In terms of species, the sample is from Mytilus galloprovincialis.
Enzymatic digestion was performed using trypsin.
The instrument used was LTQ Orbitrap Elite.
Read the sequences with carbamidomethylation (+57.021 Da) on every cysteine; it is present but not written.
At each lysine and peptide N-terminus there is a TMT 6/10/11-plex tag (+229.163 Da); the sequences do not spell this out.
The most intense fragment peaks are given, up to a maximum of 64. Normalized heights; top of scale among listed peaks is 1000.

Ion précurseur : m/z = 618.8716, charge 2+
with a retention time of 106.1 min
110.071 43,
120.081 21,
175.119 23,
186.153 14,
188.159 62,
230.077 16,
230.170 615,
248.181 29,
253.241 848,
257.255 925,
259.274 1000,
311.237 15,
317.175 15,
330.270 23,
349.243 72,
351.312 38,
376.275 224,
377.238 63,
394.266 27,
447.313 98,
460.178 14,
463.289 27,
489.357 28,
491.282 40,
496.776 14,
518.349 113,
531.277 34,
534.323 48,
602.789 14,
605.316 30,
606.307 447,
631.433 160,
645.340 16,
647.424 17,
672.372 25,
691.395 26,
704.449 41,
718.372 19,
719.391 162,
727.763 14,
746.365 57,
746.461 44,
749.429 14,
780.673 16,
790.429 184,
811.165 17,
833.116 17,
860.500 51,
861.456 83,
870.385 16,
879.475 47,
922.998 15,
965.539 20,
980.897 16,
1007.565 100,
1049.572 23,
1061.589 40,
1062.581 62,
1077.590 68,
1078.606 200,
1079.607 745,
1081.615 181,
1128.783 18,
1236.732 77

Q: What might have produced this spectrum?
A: FNDLAAK
Match probability: 99%
Could also be: none

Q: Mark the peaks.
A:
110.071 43 [unknown],
120.081 21 [imm. F],
175.119 23 [unknown],
186.153 14 [unknown],
188.159 62 [unknown],
230.077 16 [unknown],
230.170 615 [cleaved tag],
248.181 29 [unknown],
253.241 848 [unknown],
257.255 925 [unknown],
259.274 1000 [unknown],
311.237 15 [unknown],
317.175 15 [unknown],
330.270 23 [unknown],
349.243 72 [a1],
351.312 38 [unknown],
376.275 224 [y1],
377.238 63 [b1],
394.266 27 [unknown],
447.313 98 [y2],
460.178 14 [unknown],
463.289 27 [a2],
489.357 28 [unknown],
491.282 40 [b2],
496.776 14 [unknown],
518.349 113 [y3],
531.277 34 [unknown],
534.323 48 [unknown],
602.789 14 [unknown],
605.316 30 [unknown],
606.307 447 [b3],
631.433 160 [y4],
645.340 16 [unknown],
647.424 17 [unknown],
672.372 25 [unknown],
691.395 26 [a4],
704.449 41 [unknown],
718.372 19 [unknown],
719.391 162 [b4],
727.763 14 [unknown],
746.365 57 [unknown],
746.461 44 [y5],
749.429 14 [unknown],
780.673 16 [unknown],
790.429 184 [b5],
811.165 17 [unknown],
833.116 17 [unknown],
860.500 51 [y6],
861.456 83 [unknown],
870.385 16 [unknown],
879.475 47 [unknown],
922.998 15 [unknown],
965.539 20 [unknown],
980.897 16 [unknown],
1007.565 100 [unknown],
1049.572 23 [unknown],
1061.589 40 [unknown],
1062.581 62 [unknown],
1077.590 68 [unknown],
1078.606 200 [unknown],
1079.607 745 [unknown],
1081.615 181 [unknown],
1128.783 18 [unknown],
1236.732 77 [parent]

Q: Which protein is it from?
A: High mobility group protein B1 (MGAL_10B052836, A0A8B6BX65), residues 66 to 72.

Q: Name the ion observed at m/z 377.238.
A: Ion: b1. m/z: 377.238. Corresponds to the first residue (F), charge 1+.

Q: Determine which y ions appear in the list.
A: y1, y2, y3, y4, y5 and y6.

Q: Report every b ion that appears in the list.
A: b1, b2, b3, b4 and b5.